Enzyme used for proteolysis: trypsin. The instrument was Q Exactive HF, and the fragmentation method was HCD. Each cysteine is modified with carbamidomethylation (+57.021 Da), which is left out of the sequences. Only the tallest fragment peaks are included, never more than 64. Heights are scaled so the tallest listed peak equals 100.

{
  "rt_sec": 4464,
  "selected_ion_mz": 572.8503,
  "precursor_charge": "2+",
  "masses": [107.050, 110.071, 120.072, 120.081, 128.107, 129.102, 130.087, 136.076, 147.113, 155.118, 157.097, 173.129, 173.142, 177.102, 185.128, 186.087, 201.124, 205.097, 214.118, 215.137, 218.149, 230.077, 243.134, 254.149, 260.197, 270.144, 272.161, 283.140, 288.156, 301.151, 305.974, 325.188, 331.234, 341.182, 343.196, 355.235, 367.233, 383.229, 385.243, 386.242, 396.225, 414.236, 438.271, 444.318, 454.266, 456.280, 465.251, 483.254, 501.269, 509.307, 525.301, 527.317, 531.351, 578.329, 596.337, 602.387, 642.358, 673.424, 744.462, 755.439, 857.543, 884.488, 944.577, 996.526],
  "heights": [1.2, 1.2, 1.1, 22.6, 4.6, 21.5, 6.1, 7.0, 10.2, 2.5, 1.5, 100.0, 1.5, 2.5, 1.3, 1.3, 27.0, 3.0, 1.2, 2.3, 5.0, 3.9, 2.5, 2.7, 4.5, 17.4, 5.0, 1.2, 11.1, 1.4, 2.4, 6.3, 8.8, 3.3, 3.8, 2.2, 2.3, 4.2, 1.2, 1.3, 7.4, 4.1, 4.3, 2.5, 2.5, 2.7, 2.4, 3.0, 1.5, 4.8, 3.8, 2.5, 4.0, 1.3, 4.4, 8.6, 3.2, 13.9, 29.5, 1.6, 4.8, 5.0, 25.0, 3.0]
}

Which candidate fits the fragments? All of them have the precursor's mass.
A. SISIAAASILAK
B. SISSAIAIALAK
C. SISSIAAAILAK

SISIAAASILAK, labeled A.

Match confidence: 99%
What each peak is: 129.10: y1-H2O, 130.09: y1-NH3, 147.11: y1, 173.13: a2, 185.13: IA internal, 201.12: b2, 214.12: AAA internal, 218.15: y2, 254.15: SIA-H2O internal, 270.14: b3-H2O, 272.16: SIA internal, 288.16: b3, 301.15: AAAS internal, 331.23: y3, 343.20: SIAA internal, 383.23: b4-H2O, 385.24: ISIA internal, 444.32: y4, 454.27: b5-H2O, 525.30: b6-H2O, 531.35: y5, 596.34: b7-H2O, 602.39: y6, 673.42: y7, 744.46: y8, 857.54: y9, 944.58: y10